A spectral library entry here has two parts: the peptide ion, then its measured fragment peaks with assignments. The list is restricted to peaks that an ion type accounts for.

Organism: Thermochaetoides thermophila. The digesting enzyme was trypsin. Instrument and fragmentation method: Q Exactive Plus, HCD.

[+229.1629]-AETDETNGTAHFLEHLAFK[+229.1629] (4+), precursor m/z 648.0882
110.07 59 immonium H
230.17 11 whole tag
376.27 26 y1
422.77 6 y5++
430.25 9 b2
523.34 64 y2
527.26 6 HFLE internal
531.30 7 b3
594.38 100 y3
617.36 8 y8++
628.29 15 b15+++
643.84 5 p-NH3++++
646.32 46 b4
669.81 4 b11-H2O++
670.31 4 b11-NH3++
678.81 19 b11++
685.89 15 y9++
707.46 32 y4
721.41 10 y10++
743.84 4 b12-NH3++
747.37 7 a5
752.35 20 b12++
771.93 4 y11++
775.37 42 b5
800.45 14 y12++
808.89 15 b13++
844.52 14 y5
857.47 11 y13++
864.40 10 b14-H2O++
864.90 18 b14-NH3++
873.41 68 b14++
876.41 14 b6
907.99 4 y14++
941.94 13 b15++
973.57 8 y6
990.45 5 b7
1047.48 4 b8
1086.65 6 y7
1148.53 4 b9
1219.56 10 b10
1233.72 5 y8
Probability: 0.99

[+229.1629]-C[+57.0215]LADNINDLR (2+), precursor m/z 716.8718
175.12 19 y1
230.17 39 whole tag
271.18 6 y2-NH3
288.20 100 y2
362.21 8 a1
390.20 19 b1
475.29 4 a2
503.28 10 b2
574.32 11 b3
689.35 38 b4
707.87 4 p-H2O++
708.36 10 p-NH3++
727.37 3 y6-NH3
744.40 31 y6
803.39 25 b5
859.42 5 y7
888.48 4 a6
916.47 11 b6
930.46 10 y8
1030.52 6 b7
1043.55 11 y9
1128.51 5 b8-NH3
1145.54 52 b8
Probability: 0.99

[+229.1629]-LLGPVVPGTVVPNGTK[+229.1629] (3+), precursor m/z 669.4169
155.08 4 GP internal
212.10 6 PN internal
230.17 9 whole tag
238.12 26 PGT-H2O internal
256.13 12 PGT internal
343.25 5 b1
355.20 12 VPGT internal
364.22 4 y5-H2O++
364.71 4 y5-NH3++
373.22 14 y5++
376.27 15 y1
422.76 2 y6++
454.26 6 PGTVV internal
456.34 7 b2
477.32 5 y2
513.36 10 b3
534.34 14 y3
631.36 3 y4-NH3
648.39 14 y4
681.48 7 a5
709.48 37 b5
727.43 4 y5-H2O
728.41 5 y5-NH3
745.44 100 y5
780.55 12 a6
808.55 99 b6
844.51 9 y6
1045.66 9 b9-H2O
1063.67 6 b9
1144.72 2 b10-H2O
1162.74 5 b10
1198.69 3 y10
1261.80 6 b11
Probability: 0.99

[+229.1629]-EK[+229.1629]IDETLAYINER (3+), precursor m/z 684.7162
136.08 24 immonium Y
175.12 49 y1
230.17 74 whole tag
472.79 100 b4++
537.32 28 b5++
587.84 40 b6++
644.38 48 b7++
678.71 20 p-H2O+++
679.90 89 b8++
694.35 19 y5
761.43 42 b9++
765.39 38 y6
847.47 15 y12++
878.47 19 y7
939.51 21 b12++
979.52 24 y8
1108.56 55 y9
Probability: 0.99

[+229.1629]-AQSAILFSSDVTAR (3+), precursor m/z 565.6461
120.08 41 immonium F
175.12 10 y1
207.11 4 FS-CO internal
230.17 12 whole tag
233.16 6 LF-CO internal
235.11 4 FS internal
246.16 3 y2
261.16 3 LF internal
301.21 3 b1
330.18 4 y3-NH3
347.20 7 y3
429.27 6 b2
446.27 27 y4
498.29 10 b3-H2O
516.30 23 b3
559.34 12 a4
561.30 12 y5
569.32 6 b4-H2O
587.33 100 b4
648.33 30 y6
672.42 9 a5
700.42 96 b5
717.35 4 y7-H2O
735.36 63 y7
813.50 31 b6
864.42 5 y8-H2O
882.43 50 y8
995.52 15 y9
Probability: 0.99